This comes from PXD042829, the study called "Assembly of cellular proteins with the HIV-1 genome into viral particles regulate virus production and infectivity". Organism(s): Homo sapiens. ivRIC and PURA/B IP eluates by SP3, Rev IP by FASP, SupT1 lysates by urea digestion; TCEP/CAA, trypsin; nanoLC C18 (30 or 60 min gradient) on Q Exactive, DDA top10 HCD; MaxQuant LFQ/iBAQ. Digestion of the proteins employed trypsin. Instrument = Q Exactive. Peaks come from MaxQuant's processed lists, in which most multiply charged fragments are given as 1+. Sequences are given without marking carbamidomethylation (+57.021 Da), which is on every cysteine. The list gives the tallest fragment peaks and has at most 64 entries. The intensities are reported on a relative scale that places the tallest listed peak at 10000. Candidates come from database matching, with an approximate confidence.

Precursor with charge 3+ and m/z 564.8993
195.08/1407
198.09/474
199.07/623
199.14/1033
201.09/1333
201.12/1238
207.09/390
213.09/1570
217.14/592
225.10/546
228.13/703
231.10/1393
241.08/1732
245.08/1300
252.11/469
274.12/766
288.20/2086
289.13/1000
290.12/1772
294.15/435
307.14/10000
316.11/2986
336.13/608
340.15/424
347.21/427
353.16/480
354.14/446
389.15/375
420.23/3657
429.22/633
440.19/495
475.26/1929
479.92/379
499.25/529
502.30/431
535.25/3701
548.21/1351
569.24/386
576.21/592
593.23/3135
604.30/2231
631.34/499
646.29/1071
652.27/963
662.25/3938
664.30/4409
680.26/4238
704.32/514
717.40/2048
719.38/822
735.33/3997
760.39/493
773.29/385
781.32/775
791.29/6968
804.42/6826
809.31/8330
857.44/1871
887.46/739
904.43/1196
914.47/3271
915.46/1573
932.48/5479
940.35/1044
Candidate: EETNHSEMAEDLCK
Match confidence: good, 90%
PTMs: only the fixed ones | Precursor error: -0.4 ppm | Matched intensity: 51% | Cleavages seen: 5 of 13 | Protein: DNA-binding protein Ikaros (IKZF1, Q13422) | Position in protein: 242-255 | Protein's organism: Homo sapiens | Precursor neutral mass: 1691.676 Da | Order not shown by the fragments: E1-M8, C13-K14
Matched peaks:
mz,ion
307.14,y2 +CK
420.23,y3 +L
535.25,y4 +D
664.30,y5 +E
735.33,y6 +A
289.13,y2-H2O
290.12,y2-NH3
646.29,y5-H2O
241.08,b2-H2O
593.23,b5-H2O
680.26,b6-H2O
809.31,b7-H2O
940.35,b8-H2O
231.10,a2
201.09,AE internal
207.09,HS-H2O internal
225.10,HS internal
245.08,ED internal
252.11,NH internal
274.12,LC internal
316.11,AED internal
336.13,HSE-H2O internal
353.16,TNH internal
354.14,HSE internal
389.15,DLC internal
440.19,TNHS internal